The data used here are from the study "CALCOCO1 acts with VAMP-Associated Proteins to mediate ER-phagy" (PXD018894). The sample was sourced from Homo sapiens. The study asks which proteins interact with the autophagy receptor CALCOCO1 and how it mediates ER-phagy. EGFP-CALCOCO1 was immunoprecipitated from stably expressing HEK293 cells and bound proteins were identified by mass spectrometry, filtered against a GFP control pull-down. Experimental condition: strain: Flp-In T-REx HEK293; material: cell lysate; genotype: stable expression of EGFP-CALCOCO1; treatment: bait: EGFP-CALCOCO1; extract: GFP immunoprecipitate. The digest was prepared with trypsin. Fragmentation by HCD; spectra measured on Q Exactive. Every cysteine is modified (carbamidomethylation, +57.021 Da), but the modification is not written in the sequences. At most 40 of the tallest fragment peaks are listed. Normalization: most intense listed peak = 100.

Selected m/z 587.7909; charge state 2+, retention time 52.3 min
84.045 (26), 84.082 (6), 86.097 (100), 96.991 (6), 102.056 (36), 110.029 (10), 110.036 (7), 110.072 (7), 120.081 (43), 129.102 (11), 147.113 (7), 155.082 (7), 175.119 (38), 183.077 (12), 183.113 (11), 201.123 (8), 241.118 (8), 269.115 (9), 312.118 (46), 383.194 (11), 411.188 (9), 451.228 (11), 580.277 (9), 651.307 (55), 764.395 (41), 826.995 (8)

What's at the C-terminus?
Arginine, written R.

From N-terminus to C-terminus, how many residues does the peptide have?
The peptide is 10 residues long.

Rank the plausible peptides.
(pyro)-QAEVLAEFER - 99%

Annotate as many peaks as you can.
ion	m/z
y1	175.119
y3	451.228
y4	580.277
y5	651.307
y6	764.395
b2	183.077
b3	312.118
b4	411.188
a1	84.045
a2	155.082
a4	383.194
immonium L/I	86.097
immonium E	102.056
immonium F	120.081

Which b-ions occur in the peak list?
b2, b3 and b4.

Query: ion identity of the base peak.
That's immonium L/I at m/z 86.097, in other words the immonium ion of leucine or isoleucine.

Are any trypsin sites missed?
Zero missed sites.

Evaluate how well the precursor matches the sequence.
From the calculated m/z, 587.7906, an error of +0.5 ppm follows.